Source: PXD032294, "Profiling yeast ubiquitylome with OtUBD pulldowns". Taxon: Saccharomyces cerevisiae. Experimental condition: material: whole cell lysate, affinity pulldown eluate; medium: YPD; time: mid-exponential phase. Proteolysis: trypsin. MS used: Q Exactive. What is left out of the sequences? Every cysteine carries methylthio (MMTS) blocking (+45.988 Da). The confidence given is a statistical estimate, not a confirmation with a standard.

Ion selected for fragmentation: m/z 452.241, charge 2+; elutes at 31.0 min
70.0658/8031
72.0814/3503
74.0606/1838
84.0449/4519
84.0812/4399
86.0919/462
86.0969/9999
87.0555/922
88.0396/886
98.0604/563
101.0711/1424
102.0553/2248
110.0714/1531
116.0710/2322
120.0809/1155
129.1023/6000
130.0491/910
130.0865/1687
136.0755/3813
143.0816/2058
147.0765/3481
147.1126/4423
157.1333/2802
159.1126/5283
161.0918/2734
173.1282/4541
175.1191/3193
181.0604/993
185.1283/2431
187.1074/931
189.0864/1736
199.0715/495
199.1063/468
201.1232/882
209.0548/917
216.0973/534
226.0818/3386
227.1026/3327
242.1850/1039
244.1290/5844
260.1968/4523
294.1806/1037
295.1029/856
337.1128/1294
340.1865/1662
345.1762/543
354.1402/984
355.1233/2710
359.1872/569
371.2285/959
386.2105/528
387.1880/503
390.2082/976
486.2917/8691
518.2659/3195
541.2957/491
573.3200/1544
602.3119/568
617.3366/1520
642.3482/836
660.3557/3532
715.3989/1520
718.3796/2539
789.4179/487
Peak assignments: 70.0658 = imm(P), 74.0606 = imm(T), 84.0449 = imm(E-H2O), 84.0812 = imm(K-NH3), 86.0969 = imm(L/I), 101.0711 = imm(Q), 102.0553 = imm(E), 130.0491 = y1-NH3, 147.0765 = y1, 161.0918 = a2, 189.0864 = b2, 227.1026 = y2-NH3, 244.1290 = y2, 345.1762 = y3, 371.2285 = internal LKE, 541.2957 = b5-H2O, 602.3119 = y5, 642.3482 = b6-H2O, 660.3557 = b6, 715.3989 = y6
Peptide call: STLKETPQ
Estimated probability: 99%
Theoretical neutral mass: 902.4709 Da
Intensity explained: 39%
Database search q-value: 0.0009
Source protein: T-complex protein 1 subunit zeta (CCT6, P39079)
Location: 539-546
Taxon: Saccharomyces cerevisiae
Order not shown by the fragments: S1-T2, K4-E5